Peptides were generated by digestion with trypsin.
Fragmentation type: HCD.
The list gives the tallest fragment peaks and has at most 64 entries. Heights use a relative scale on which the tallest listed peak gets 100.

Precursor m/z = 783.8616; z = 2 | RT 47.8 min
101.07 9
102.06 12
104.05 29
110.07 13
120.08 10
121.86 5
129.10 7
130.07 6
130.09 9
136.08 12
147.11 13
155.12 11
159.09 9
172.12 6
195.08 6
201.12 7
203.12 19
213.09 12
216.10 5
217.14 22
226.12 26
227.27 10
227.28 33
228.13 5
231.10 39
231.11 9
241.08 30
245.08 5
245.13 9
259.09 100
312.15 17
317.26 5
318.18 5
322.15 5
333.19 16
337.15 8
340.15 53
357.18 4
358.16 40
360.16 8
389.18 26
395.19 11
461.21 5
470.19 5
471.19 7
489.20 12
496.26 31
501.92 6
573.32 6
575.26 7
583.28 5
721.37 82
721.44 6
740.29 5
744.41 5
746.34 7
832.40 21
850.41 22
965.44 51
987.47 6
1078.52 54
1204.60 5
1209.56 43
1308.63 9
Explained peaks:
- y1 +K, 147.11
- y2 +W, 333.19
- y3 +Y, 496.26
- y5 +PQ, 721.37
- y6 +E, 850.41
- y7 +D, 965.44
- y8 +L, 1078.52
- y9 +M, 1209.56
- y10 +V, 1308.63
- b2 +EE, 259.09
- b3 +V, 358.16
- b4 +M, 489.20
- y1-H2O, 129.10
- y1-NH3, 130.09
- y6-H2O, 832.40
- b2-H2O, 241.08
- b3-H2O, 340.15
- b4-H2O, 471.19
- a1, 102.06
- a2, 231.10
- a4, 461.21
- internal VM-CO, 203.12
- internal ML-CO, 217.14
- internal PQ, 226.12
- internal VM, 231.11
- internal DE, 245.08
- internal ML, 245.13
- internal EVM, 360.16
- internal PQY, 389.18
- internal DEPQ, 470.19
- internal PQYW, 575.26
- imm. Q, 101.07
- imm. M, 104.05
- imm. Y, 136.08
- imm. W, 159.09
Candidate: EEVMLDEPQYWK 0.99
Molecular formula: C71H103N15O23S
Mass error: +0.9 ppm
Matched intensity: 78%
Bond coverage: 9 of 11
Precursor neutral mass: 1565.709 Da
Peptide ends: one end was not made by the enzyme